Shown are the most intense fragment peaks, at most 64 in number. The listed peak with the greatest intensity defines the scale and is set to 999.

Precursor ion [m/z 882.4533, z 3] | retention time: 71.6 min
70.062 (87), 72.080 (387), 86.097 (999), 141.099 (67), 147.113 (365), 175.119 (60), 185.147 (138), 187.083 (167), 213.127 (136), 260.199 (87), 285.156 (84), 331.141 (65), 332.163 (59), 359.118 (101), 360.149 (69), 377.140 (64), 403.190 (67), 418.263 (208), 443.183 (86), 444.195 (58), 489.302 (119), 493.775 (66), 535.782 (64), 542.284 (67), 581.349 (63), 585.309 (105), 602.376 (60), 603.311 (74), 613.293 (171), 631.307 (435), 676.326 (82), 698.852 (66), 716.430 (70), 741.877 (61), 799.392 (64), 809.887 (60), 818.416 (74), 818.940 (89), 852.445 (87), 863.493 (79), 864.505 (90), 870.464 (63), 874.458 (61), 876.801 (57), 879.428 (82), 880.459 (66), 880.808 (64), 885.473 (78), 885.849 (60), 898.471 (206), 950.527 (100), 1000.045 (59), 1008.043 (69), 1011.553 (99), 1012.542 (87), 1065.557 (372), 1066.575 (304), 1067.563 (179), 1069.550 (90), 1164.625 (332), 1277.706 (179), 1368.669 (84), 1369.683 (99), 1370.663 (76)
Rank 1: APDFTVPAVLGNGEIVDSFNLASAIK
Conf.: confident
Alternatives: nothing close
Theoretical neutral mass: 2644.3748 Da
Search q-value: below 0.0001
Source protein: Thioredoxin peroxidase (tsaA, Q88NW9)
Position in protein: 9-34
Organism: Pseudomonas putida
Precursor neutral mass: 2644.338 Da
Peak labels:
72.080  imm V
86.097  imm L/I
147.113  y1+
260.199  y2+
285.156  internal LGN
418.263  y4+
489.302  y5+
602.376  y6+
603.311  a6+
613.293  b6-H2O+
631.307  b6+
716.430  y7+
799.392  b8+
863.493  y8+
874.458  y17++
876.801  precursor-NH3+++
880.459  b9-H2O+
898.471  b9+
950.527  y9+
1008.043  y20++
1011.553  b10+
1065.557  y10+
1164.625  y11+
1277.706  y12+
1368.669  b14+
1369.683  b14+ isotope

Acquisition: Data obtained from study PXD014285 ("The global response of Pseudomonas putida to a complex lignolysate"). The origin of the sample is Pseudomonas putida KT2440. The proteins underwent trypsin digestion. The spectra were recorded on 6550 iFunnel Q-TOF LC/MS.